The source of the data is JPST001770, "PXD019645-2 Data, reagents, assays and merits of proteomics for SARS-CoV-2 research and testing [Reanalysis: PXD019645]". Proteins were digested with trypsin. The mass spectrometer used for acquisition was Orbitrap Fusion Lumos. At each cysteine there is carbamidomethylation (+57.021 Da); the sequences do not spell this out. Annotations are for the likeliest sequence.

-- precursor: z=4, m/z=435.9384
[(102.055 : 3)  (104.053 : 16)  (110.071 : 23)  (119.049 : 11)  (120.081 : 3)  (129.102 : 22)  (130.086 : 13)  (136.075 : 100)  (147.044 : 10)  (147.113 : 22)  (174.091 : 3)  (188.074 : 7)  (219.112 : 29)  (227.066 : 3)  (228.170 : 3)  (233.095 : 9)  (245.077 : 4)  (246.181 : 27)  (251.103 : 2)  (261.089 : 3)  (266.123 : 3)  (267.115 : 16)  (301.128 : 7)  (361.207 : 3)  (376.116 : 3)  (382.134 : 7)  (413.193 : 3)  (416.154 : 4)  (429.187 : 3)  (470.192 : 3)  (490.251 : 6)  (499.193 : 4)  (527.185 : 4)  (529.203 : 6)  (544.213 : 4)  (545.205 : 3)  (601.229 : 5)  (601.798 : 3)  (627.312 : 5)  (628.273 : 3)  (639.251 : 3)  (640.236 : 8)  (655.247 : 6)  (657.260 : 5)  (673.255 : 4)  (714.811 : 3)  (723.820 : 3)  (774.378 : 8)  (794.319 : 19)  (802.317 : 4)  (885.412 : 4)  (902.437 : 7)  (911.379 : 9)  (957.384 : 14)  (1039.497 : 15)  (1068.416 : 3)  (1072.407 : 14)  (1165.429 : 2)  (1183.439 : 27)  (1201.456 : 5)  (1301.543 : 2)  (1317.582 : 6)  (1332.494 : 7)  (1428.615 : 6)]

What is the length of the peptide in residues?
It contains 13 residues.

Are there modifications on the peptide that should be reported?
Modifications to report: none.

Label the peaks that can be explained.
102.055 immonium E; 104.053 immonium M; 110.071 immonium H; 120.081 immonium F; 129.102 y1-H2O; 130.086 y1-NH3; 136.075 immonium Y; 147.113 y1; 227.066 internal ED-H2O; 228.170 y2-H2O; 233.095 internal ME-CO; 245.077 internal ED; 246.181 y2; 261.089 internal ME; 266.123 internal HQ; 267.115 a2; 301.128 internal YH; 361.207 y3; 376.116 internal MED; 382.134 internal HED; 413.193 internal HQF; 416.154 internal DYH; 429.187 internal YHQ; 490.251 y4; 499.193 b11(3+); 529.203 internal FHED; 544.213 internal DYHQ; 627.312 y5; 714.811 y11-H2O(2+); 723.820 y11(2+); 774.378 y6; 885.412 y7-NH3; 902.437 y7; 1039.497 y8; 1317.582 y10; 1428.615 y11-H2O

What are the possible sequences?
- YMEDYHQFHEDVK: 0.99

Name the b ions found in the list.
b11.

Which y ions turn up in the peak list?
y1, y2, y3, y4, y5, y6, y7, y8, y10 and y11.

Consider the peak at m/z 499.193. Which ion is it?
m/z 499.193 represents b11(3+), namely the first 11 residues (YMEDYHQFHED), charge 3+.

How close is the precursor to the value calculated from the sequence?
The calculated m/z comes out at 435.9385, for an error of -0.3 ppm.